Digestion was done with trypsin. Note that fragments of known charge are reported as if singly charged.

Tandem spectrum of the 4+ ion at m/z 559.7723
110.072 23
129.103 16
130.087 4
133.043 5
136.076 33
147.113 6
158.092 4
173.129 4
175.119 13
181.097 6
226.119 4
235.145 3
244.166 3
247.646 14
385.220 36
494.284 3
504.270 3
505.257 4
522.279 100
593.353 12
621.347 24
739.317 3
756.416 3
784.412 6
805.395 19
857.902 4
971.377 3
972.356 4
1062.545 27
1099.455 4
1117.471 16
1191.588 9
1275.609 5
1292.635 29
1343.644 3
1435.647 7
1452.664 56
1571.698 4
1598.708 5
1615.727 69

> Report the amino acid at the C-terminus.
The residue is arginine (R).

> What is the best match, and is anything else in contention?
RLDHVYC[Carbamidomethyl]TETRPYNQGAR [99%]

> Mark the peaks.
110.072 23 Imm-H
129.103 16 unassigned
130.087 4 unassigned
133.043 5 Imm-C(cam)
136.076 33 Imm-Y
147.113 6 unassigned
158.092 4 y1-17
173.129 4 unassigned
175.119 13 y1
181.097 6 unassigned
226.119 4 unassigned
235.145 3 unassigned
244.166 3 unassigned
247.646 14 unassigned
385.220 36 b3
494.284 3 a4
504.270 3 b4-18
505.257 4 b4-17
522.279 100 b4
593.353 12 a5
621.347 24 b5
739.317 3 unassigned
756.416 3 a6
784.412 6 b6
805.395 19 y7
857.902 4 y14(2+)
971.377 3 unassigned
972.356 4 unassigned
1062.545 27 y9
1099.455 4 unassigned
1117.471 16 unassigned
1191.588 9 y10
1275.609 5 y11-17
1292.635 29 y11
1343.644 3 unassigned
1435.647 7 y12-17
1452.664 56 y12
1571.698 4 unassigned
1598.708 5 y13-17
1615.727 69 y13